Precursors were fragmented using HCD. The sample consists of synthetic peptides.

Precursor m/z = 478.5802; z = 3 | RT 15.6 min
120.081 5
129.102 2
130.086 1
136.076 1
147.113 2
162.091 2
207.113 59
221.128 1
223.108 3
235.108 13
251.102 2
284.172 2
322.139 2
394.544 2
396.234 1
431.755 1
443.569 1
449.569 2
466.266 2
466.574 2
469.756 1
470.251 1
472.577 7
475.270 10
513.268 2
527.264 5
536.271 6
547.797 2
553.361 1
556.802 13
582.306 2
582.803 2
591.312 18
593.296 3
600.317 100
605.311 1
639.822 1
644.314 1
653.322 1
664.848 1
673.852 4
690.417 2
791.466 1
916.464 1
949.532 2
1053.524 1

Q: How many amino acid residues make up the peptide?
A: Number of residues: 12.

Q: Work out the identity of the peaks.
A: 147.113 (y1 +K) | 284.172 (y2 +H) | 553.361 (y4 +RI) | 690.417 (y5 +H) | 791.466 (y6 +T) | 396.234 (y6++) | 431.755 (y7++ +A) | 949.532 (y8 +S) | 475.270 (y8++) | 556.802 (y9++ +Y) | 600.317 (y10++ +S) | 673.852 (y11++ +F) | 449.569 (y11+++) | 235.108 (b2 +SF) | 322.139 (b3 +S) | 644.314 (b11++) | 129.102 (y1-H2O) | 130.086 (y1-NH3) | 466.266 (y8-H2O++) | 547.797 (y9-H2O++) | 591.312 (y10-H2O++) | 664.848 (y11-H2O++) | 207.113 (a2) | 472.577 (p-H2O+++) | 223.108 (SY-CO internal) | 251.102 (SY internal) | 120.081 (Imm-F) | 136.076 (Imm-Y)

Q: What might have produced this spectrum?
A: SFSYSATHRIHK (99%)